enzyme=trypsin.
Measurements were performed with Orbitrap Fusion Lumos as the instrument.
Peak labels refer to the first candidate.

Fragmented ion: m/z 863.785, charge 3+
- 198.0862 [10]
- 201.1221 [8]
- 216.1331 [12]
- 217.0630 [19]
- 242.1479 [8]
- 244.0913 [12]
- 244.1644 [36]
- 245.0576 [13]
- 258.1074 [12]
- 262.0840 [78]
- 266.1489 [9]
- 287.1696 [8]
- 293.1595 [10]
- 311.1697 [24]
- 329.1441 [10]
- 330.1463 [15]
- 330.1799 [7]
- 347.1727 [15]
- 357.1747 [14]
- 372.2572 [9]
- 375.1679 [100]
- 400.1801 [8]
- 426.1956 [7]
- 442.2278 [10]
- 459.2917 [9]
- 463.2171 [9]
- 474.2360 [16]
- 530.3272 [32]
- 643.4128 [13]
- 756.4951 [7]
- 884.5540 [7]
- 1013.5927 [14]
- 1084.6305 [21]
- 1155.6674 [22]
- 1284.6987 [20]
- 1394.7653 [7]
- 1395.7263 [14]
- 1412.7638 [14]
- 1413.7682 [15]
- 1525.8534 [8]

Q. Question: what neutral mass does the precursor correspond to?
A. Multiplying (m/z − 1.00728) by 3 gives a neutral mass of 2588.333 Da.

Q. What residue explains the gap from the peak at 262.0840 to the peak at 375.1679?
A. With a residue mass of 113.0841, leucine or isoleucine (L/I) matches the gap of 113.0839.

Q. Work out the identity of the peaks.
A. 244.1644: y(2) +PK, 372.2572: y(3) +K, 459.2917: y(4) +S, 530.3272: y(5) +A, 643.4128: y(6) +I, 756.4951: y(7) +I, 884.5540: y(8) +Q, 1013.5927: y(9) +E, 1084.6305: y(10) +A, 1155.6674: y(11) +A, 1284.6987: y(12) +E, 1412.7638: y(13) +Q, 1525.8534: y(14) +I, 262.0840: b(2) +M[Oxidation]N, 375.1679: b(3) +I, 474.2360: b(4) +V, 1394.7653: y(13)-H2O, 198.0862: b(2)-CH4SO, 245.0576: b(2)-NH3, 311.1697: b(3)-CH4SO, 347.1727: a(3), 201.1221: SL internal, 216.1331: SK internal, 242.1479: QI internal, 244.0913: DQ internal, 258.1074: QE internal, 287.1696: ASK internal, 329.1441: QEA internal, 357.1747: LDQ internal, 400.1801: QEAA internal, 442.2278: IQEA internal, 463.2171: FSLD internal, 1413.7682: y(13)+i

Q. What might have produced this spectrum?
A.
* M[Oxidation]NIVFSLDQIQEAAEQIIASKPK - 99%